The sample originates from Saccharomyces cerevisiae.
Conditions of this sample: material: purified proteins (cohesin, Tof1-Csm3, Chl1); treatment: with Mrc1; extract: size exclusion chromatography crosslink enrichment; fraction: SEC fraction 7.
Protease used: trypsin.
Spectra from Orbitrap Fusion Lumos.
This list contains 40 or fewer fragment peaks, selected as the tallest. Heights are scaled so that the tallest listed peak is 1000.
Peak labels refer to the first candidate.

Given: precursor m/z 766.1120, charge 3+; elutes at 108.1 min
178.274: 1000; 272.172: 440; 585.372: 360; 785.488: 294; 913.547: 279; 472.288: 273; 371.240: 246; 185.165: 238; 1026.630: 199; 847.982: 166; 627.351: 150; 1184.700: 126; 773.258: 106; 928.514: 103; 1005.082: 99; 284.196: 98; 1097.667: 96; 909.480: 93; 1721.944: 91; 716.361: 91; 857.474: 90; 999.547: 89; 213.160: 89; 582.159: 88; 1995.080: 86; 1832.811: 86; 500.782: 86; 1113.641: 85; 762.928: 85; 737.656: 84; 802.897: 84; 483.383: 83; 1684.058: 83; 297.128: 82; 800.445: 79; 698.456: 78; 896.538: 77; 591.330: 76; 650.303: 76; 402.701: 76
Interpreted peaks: 185.165: a2 | 213.160: b2 | 272.172: y2 | 284.196: b3 | 371.240: y3 | 472.288: y4 | 585.372: y5 | 698.456: y6 | 785.488: y7 | 857.474: b8 | 913.547: y8 | 928.514: b9 | 999.547: b10 | 1026.630: y9 | 1097.667: y10 | 1184.700: y11
Sequence: LVAPELYAAAISALQSLLTVPR - secure
Modifications: none
Elemental formula: C106H178N26O30
Mass error: -2.6 ppm
Intensity explained: 50%
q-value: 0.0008
Protein: Coatomer subunit gamma (SEC21, P32074)
Organism: Saccharomyces cerevisiae
Precursor neutral mass: 2295.314 Da
Order not shown by the fragments: L1-V2, P4-A8, P21-R22